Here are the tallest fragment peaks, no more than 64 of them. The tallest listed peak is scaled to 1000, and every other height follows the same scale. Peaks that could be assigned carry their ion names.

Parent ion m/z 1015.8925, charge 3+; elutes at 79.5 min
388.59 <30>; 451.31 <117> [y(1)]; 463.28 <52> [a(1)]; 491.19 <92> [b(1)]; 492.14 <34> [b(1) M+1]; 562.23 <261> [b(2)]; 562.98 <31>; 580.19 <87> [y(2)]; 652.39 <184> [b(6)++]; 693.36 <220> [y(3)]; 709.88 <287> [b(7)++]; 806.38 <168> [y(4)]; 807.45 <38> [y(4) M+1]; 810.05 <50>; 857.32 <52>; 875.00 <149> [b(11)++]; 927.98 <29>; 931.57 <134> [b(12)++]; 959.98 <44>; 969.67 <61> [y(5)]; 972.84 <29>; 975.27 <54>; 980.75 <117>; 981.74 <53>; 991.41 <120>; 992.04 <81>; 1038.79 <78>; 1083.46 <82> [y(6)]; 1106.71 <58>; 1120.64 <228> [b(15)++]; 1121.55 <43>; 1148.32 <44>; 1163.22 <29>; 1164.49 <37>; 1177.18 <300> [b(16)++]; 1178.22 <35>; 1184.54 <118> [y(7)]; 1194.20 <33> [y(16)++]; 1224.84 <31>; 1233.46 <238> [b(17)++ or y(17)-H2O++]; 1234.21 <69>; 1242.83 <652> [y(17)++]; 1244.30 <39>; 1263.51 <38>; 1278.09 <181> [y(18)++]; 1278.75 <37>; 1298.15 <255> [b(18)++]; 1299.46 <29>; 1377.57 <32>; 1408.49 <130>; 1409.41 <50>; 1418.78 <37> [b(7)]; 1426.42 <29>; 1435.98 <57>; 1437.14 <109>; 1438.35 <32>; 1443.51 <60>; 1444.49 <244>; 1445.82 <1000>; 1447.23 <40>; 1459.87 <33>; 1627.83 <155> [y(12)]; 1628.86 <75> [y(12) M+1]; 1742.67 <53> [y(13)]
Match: (+304.21)-WAPPK(+304.21)DDGGSEITNYILEK(+304.21), probability 99%
Molecular formula: C120[13C]21H220N26[15N]6O41 | Theoretical neutral mass: 3044.6640 Da | Measured neutral mass: 3044.656 Da | Residues whose order the peaks leave open: P4-D6, G8-E11

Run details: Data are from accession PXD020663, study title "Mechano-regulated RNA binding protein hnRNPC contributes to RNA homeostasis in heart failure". Source species: Homo sapiens. The study asks how extracellular matrix remodelling in heart failure changes the RNA-binding protein hnRNPC, its localisation to the sarcomeric Z-disk, and alternative splicing. The proteomics part uses hnRNPC immunoprecipitation and TMT-labelled quantitative proteomics. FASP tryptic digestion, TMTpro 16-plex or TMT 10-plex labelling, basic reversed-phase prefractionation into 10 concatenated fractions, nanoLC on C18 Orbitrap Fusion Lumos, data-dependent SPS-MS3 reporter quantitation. Proteins were digested with trypsin. Setup: Orbitrap Fusion Lumos, CID. Fragment tolerance: 0.5 m/z.